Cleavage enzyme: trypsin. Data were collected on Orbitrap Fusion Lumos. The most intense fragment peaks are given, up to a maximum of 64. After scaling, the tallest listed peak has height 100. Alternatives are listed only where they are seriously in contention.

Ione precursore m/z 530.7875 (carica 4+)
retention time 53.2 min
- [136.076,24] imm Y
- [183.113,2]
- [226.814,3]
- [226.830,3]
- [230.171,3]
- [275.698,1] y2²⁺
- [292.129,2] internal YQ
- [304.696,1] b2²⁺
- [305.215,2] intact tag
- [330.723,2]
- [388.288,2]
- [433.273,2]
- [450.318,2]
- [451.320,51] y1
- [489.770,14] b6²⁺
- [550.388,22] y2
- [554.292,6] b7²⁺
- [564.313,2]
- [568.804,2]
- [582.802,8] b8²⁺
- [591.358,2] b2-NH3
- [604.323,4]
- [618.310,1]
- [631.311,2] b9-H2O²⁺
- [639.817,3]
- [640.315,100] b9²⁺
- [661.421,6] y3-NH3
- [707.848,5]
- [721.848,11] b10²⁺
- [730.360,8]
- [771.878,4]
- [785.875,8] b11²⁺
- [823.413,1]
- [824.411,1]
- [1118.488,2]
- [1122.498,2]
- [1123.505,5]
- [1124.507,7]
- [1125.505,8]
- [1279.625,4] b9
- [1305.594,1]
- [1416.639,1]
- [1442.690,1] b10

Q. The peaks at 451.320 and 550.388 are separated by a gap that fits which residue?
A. The separation is 99.068, consistent with valine (V) at residue mass 99.068.

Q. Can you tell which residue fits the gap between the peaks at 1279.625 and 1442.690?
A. Subtraction gives 163.065, which matches the residue mass of tyrosine (Y) (163.063).

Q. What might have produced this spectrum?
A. [TMTpro]-FRPGTDEGDYQVK[TMTpro] [very high]

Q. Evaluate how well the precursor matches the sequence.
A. The calculated m/z comes out at 530.7872, for an error of +0.7 ppm.